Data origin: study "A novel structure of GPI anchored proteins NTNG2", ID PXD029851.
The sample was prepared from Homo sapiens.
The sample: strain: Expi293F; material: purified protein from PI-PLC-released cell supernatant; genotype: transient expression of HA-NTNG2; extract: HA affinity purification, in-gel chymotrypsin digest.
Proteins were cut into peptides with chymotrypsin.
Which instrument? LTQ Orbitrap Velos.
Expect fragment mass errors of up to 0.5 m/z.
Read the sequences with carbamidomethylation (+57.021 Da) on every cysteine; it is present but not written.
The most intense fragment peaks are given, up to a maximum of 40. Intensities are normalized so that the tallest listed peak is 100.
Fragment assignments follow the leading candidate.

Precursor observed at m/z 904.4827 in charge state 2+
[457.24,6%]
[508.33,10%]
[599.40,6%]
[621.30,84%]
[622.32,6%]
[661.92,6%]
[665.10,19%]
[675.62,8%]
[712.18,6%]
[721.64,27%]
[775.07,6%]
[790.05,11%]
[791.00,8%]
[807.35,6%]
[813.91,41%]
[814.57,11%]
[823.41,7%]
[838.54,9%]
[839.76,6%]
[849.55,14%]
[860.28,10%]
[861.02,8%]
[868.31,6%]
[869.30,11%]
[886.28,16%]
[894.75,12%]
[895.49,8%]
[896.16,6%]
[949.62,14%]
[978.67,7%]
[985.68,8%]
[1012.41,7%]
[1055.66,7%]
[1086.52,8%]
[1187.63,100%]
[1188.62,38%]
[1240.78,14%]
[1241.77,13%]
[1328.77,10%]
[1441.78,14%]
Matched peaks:
mz,ion
823.41,y7
1187.63,y11
508.33,b4
621.30,b5
985.68,b9
1086.52,b10
1328.77,b12
665.10,b12²⁺
1441.78,b13
721.64,b13²⁺
813.91,b15²⁺
895.49,parent-H2O²⁺
622.32,b5 isotope
1188.62,y11 isotope
ID: [+42.0106]-SHIQIPPGLTELLQGY - very high
Mods: acetylation on the N-terminus; Formula: C83H130N20O25; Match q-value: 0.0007; Protein: cAMP-dependent protein kinase type II-alpha regulatory subunit (PRKAR2A, P13861); Protein positions: 2-17; Protein's organism: Homo sapiens; Measured neutral mass: 1806.951 Da